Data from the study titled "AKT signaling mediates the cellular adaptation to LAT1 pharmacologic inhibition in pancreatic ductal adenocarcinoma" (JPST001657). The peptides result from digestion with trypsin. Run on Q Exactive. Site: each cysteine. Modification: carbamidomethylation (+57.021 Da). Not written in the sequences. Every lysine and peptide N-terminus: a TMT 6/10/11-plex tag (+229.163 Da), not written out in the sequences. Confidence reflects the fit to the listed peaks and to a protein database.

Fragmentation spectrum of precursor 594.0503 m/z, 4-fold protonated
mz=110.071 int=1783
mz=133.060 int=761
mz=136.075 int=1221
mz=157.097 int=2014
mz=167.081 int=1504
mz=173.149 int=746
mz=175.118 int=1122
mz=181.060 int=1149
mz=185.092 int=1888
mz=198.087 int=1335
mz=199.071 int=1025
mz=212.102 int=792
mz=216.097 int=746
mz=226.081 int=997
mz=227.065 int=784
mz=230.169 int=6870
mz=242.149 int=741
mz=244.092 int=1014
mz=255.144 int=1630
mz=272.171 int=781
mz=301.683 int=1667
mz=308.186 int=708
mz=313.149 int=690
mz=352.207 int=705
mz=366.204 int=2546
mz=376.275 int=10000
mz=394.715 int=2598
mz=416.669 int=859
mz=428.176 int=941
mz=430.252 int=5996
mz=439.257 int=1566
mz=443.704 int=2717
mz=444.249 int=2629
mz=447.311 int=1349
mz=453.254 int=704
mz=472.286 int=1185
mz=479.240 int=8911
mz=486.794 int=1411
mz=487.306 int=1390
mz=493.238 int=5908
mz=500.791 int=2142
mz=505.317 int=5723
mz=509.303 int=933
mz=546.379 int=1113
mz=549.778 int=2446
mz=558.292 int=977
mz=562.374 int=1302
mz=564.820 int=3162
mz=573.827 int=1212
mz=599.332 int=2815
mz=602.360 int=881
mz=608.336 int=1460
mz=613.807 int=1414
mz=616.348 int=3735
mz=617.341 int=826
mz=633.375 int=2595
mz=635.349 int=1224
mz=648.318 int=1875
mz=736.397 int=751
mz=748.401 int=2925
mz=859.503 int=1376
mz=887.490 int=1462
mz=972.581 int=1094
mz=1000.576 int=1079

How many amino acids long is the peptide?
Length: 16 residues.

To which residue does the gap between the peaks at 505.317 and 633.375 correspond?
gap=128.058; residue=glutamine (Q); residue mass=128.059

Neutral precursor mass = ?
Subtract 1.00728 from the m/z and multiply the result by 4: 2372.172 Da.

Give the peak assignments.
* 376.275 = y1
* 505.317 = y2
* 633.375 = y3
* 748.401 = y4
* 443.704 = b5++
* 493.238 = b6++
* 549.778 = b7++
* 613.807 = b8++
* 487.306 = y2-H2O
* 616.348 = y3-NH3
* 308.186 = y3-H2O++
* 602.360 = b3-H3PO4
* 301.683 = b3-H3PO4++
* 366.204 = b4-H3PO4++
* 394.715 = b5-H3PO4++
* 887.490 = b6-H3PO4
* 444.249 = b6-H3PO4++
* 1000.576 = b7-H3PO4
* 500.791 = b7-H3PO4++
* 564.820 = b8-H3PO4++
* 608.336 = b9-H3PO4++
* 648.318 = b9-H2O++
* 157.097 = internal GV
* 167.081 = internal SP-H2O
* 185.092 = internal SP
* 198.087 = internal QS-H2O
* 216.097 = internal QS
* 242.149 = internal LQ
* 244.092 = internal QD
* 313.149 = internal QSP
* 428.176 = internal PSQD
* 230.169 = intact tag

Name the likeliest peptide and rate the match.
RFS[+79.9663]EGVLQSPSQDQEK [confident, 99%]

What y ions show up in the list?
y1, y2, y3 and y4.

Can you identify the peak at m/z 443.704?
Ion: b5++. m/z: 443.704. Corresponds to the first 5 residues (RFSEG), charge 2+.

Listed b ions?
b5, b6, b7 and b8.

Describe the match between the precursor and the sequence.
Theoretical m/z 594.0518; mass error -2.4 ppm.